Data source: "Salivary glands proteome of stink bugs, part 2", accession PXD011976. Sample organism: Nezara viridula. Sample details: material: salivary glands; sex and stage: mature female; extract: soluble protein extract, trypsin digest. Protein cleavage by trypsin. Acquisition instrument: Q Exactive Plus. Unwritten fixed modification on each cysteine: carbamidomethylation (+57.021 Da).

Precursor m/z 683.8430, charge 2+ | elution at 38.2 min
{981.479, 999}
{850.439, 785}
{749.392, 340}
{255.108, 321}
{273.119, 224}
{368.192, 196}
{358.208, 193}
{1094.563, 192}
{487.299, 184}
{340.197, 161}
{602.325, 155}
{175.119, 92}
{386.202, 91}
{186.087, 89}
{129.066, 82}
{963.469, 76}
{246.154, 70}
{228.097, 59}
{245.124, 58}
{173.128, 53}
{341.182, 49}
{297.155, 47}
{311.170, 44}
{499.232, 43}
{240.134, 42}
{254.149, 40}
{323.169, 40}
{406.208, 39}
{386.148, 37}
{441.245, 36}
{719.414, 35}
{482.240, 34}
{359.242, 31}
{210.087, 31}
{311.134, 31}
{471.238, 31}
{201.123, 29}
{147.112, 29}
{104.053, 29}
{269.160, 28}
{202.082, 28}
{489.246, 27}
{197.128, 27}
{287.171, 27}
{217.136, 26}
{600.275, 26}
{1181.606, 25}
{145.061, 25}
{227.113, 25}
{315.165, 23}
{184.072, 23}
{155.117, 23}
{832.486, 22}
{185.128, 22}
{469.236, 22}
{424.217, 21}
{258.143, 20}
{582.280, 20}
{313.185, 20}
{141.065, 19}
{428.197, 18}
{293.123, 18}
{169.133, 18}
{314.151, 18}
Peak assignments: {"175.119": "y1", "246.154": "y2", "359.242": "y3", "487.299": "y4", "602.325": "y5", "749.392": "y6", "850.439": "y7", "981.479": "y8", "1094.563": "y9", "1181.606": "y10", "129.066": "b2", "186.087": "b3", "273.119": "b4", "386.202": "b5", "963.469": "y8-H2O", "482.240": "y8-H2O^2+", "255.108": "b4-H2O", "368.192": "b5-H2O", "499.232": "b6-H2O", "600.275": "b7-H2O", "245.124": "a4", "358.208": "a5", "145.061": "int. GS", "173.128": "int. SI-CO", "184.072": "int. GGS-H2O", "185.128": "int. LA", "201.123": "int. SI", "202.082": "int. GGS", "240.134": "int. GSI-H2O", "258.143": "int. GSI", "313.185": "int. QLA", "315.165": "int. GGSI", "104.053": "immonium M"}
Shortlist:
* AGGSIMTFDQLAR (confidence 0.99)
Formula: C58H95N17O19S
Mass error: +0.3 ppm
Explained intensity: 81%
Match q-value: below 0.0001
Protein: Large ribosomal subunit protein eL18 (NEZAVI_LOCUS7812, A0A9P0H9X4)